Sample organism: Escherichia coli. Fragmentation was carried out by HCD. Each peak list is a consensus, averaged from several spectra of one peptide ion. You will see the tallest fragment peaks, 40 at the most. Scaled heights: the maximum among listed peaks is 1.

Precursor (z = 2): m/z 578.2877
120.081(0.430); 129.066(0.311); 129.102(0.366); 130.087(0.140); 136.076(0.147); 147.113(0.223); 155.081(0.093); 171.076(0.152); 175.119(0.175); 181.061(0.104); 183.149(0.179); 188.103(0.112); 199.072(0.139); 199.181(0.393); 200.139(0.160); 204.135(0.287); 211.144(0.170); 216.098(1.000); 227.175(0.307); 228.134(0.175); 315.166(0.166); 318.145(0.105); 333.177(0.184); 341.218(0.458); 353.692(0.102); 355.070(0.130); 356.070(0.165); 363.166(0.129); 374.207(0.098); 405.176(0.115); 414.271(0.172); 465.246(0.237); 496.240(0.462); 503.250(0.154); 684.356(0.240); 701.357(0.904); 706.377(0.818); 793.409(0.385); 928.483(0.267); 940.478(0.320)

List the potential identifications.
1. TNFSPIYEGK, probability 0.99

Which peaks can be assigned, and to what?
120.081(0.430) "imm. F"; 129.066(0.311) "none"; 129.102(0.366) "y(1)-H2O"; 130.087(0.140) "y(1)-NH3"; 136.076(0.147) "imm. Y"; 147.113(0.223) "y(1)"; 155.081(0.093) "none"; 171.076(0.152) "none"; 175.119(0.175) "none"; 181.061(0.104) "none"; 183.149(0.179) "internal PI-CO"; 188.103(0.112) "a(2)"; 199.072(0.139) "b(2)-NH3"; 199.181(0.393) "none"; 200.139(0.160) "none"; 204.135(0.287) "y(2)"; 211.144(0.170) "internal PI"; 216.098(1.000) "b(2)"; 227.175(0.307) "none"; 228.134(0.175) "none"; 315.166(0.166) "y(3)-H2O"; 318.145(0.105) "none"; 333.177(0.184) "y(3)"; 341.218(0.458) "none"; 353.692(0.102) "y(6) 2+"; 355.070(0.130) "none"; 356.070(0.165) "none"; 363.166(0.129) "b(3)"; 374.207(0.098) "internal PIY"; 405.176(0.115) "none"; 414.271(0.172) "none"; 465.246(0.237) "none"; 496.240(0.462) "y(4)"; 503.250(0.154) "internal PIYE"; 684.356(0.240) "none"; 701.357(0.904) "none"; 706.377(0.818) "y(6)"; 793.409(0.385) "y(7)"; 928.483(0.267) "none"; 940.478(0.320) "y(8)"